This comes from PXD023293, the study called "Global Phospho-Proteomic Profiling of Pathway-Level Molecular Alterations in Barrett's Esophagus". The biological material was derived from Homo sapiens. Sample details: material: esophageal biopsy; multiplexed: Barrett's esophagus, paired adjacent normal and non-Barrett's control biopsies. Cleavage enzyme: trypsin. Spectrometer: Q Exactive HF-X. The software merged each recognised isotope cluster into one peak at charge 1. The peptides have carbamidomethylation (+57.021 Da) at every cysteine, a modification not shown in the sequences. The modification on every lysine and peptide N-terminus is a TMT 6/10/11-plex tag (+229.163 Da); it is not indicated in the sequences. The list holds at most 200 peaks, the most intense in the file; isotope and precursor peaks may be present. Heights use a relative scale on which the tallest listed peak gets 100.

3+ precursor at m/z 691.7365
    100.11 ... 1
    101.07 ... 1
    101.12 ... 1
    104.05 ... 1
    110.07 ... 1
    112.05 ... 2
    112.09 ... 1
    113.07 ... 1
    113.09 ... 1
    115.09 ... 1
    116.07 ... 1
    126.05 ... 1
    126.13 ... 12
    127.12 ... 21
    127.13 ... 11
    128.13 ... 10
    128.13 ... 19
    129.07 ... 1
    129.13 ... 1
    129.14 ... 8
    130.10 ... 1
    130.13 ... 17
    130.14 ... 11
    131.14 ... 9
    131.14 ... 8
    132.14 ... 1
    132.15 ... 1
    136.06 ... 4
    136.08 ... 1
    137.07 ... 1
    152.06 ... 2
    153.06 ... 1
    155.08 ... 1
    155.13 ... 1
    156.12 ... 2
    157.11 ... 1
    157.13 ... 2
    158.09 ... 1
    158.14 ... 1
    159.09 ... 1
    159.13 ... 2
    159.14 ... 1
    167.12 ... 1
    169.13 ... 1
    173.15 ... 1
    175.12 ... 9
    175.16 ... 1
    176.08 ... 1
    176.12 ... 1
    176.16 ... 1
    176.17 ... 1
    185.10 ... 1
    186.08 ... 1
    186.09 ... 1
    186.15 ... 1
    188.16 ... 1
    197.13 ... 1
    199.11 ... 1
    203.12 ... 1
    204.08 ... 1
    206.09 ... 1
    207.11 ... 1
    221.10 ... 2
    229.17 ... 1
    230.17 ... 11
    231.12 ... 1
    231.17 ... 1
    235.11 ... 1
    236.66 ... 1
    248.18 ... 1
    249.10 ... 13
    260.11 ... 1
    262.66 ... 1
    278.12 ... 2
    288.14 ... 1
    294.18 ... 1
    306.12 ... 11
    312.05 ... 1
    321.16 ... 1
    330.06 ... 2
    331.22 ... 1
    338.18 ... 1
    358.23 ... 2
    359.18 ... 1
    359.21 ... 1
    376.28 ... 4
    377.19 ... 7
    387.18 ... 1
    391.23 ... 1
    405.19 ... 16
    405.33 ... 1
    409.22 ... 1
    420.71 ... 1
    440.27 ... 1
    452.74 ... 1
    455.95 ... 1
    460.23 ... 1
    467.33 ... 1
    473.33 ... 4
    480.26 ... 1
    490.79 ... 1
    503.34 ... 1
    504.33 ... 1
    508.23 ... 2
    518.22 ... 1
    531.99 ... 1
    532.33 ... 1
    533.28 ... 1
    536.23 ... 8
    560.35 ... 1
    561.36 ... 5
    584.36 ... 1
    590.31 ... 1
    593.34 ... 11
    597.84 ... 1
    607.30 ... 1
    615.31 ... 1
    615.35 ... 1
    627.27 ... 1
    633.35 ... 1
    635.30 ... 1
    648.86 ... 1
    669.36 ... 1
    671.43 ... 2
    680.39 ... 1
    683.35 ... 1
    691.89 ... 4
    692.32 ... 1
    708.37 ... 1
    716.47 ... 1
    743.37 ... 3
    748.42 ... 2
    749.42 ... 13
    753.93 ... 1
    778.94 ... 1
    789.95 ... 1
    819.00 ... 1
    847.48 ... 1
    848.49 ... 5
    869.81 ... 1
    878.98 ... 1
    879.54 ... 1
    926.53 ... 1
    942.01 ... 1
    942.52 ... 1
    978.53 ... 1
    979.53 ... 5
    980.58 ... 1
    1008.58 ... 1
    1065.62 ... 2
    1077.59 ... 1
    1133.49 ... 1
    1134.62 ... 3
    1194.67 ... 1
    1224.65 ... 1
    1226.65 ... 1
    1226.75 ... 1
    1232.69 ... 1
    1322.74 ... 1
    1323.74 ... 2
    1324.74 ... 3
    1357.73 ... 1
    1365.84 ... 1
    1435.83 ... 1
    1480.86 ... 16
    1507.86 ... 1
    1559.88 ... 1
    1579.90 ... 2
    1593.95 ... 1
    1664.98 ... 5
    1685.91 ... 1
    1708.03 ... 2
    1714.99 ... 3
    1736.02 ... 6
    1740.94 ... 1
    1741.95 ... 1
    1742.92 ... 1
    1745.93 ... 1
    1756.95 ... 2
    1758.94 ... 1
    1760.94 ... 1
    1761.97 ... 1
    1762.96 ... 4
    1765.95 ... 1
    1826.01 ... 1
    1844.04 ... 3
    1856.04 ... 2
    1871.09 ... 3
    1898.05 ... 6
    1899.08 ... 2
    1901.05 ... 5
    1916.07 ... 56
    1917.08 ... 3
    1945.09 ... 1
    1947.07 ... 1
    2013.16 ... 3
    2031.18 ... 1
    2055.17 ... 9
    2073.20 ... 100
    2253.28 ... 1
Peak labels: 175.12 is y1+ +R, 338.18 is y2+ +Y, 409.22 is y3+ +A, 480.26 is y4+ +A, 593.34 is y5+ +I, 708.37 is y6+ +D, 1065.62 is y7+ +K, 1194.67 is y8+ +E, 597.84 is y8++, 1357.73 is y9+ +Y, 1714.99 is y10+ +K, 359.21 is b1+ +E, 716.47 is b2+ +K, 879.54 is b3+ +Y, 440.27 is b3++, 1008.58 is b4+ +E, 1365.84 is b5+ +K, 1480.86 is b6+ +D, 1593.95 is b7+ +I, 1664.98 is b8+ +A, 1736.02 is b9+ +A, 1899.08 is b10+ +Y, 157.11 is y1-H2O+, 158.09 is y1-NH3+, 321.16 is y2-NH3+, 331.22 is a1+, 980.58 is a4+, 1708.03 is a9+, 1871.09 is a10+, 2073.20 is p+, 112.09 is imm R-NH3, 136.08 is imm Y, 230.17 is tag ion, 126.13 is reporter, 127.12 is reporter, 127.13 is reporter, 128.13 is reporter, 128.13 is reporter, 129.13 is reporter, 129.14 is reporter, 130.13 is reporter, 130.14 is reporter, 131.14 is reporter, 131.14 is reporter, 113.09 is imm R-NH3 M+1, 132.14 is reporter M+1, 132.15 is reporter M+1, 176.12 is y1+ M+1, 231.17 is tag ion M+1
Candidates:
1. EKYEKDIAAYR (confidence 90%)
Modified residues: only the fixed ones
Monoisotopic mass: 2072.1875 Da
Precursor mass error: +0.1 ppm
Explained intensity: 53%
Backbone bonds with an ion: 10 of 10
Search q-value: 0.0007